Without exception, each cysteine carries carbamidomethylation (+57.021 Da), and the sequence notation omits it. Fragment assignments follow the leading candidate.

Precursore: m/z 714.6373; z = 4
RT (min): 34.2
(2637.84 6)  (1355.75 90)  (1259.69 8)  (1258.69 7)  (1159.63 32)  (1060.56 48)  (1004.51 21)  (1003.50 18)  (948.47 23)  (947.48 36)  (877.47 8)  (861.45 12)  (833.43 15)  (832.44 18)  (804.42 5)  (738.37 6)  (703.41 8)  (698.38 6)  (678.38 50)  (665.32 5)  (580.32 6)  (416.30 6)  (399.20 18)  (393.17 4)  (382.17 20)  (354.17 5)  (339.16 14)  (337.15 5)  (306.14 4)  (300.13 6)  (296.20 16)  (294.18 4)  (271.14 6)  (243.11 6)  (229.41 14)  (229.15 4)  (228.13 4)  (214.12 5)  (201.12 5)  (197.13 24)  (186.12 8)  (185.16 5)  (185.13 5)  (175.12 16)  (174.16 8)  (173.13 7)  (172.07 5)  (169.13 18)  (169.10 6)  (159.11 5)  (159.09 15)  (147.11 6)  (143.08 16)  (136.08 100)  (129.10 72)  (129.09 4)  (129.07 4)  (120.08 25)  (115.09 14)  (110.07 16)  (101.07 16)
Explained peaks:
y(1): 175.12
y(3): 416.30
y(6): 703.41
y(7): 832.44
y(8): 947.48
y(9): 1060.56
y(11): 1258.69
y(12): 1355.75
y(12)++: 678.38
y(17)++: 877.47
b(2): 143.08
b(3): 306.14
b(4): 393.17
b(7): 665.32
b(9): 833.43
b(11): 1003.50
b(13): 1159.63
b(13)++: 580.32
a(2): 115.09
internal GA-CO: 101.07
internal GA: 129.07
internal PA: 169.10
internal VP-CO: 169.13
internal GN: 172.07
internal AI: 185.13
internal GK: 186.12
internal VP: 197.13
internal NV: 214.12
internal VGA: 228.13
internal AGN: 243.11
internal GNV: 271.14
internal VPV: 296.20
internal GAGN: 300.13
immonium Y: 136.08
b(11) 13C: 1004.51
y(11) 13C: 1259.69
Top hit: AAYSSGKPAIGVGAGNVPVVIDETADIKR
Estimated probability: 99%
Other possibilities: none
Chemical formula: C125H207N35O41
Precursor error: +0.4 ppm
Measured neutral mass: 2854.520 Da
Residues whose order the peaks leave open: S5-K7, P8-A9, I10-G11, A14-V17, T24-D26, I27-K28

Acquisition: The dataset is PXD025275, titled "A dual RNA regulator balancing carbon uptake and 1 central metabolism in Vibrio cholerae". Taxon: Vibrio cholerae O1 biovar El Tor str. N16961. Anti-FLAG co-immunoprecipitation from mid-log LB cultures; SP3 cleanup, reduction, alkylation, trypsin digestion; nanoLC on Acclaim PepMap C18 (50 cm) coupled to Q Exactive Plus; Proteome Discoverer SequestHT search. Cleavage enzyme: trypsin. Measured on Q Exactive Plus (HCD).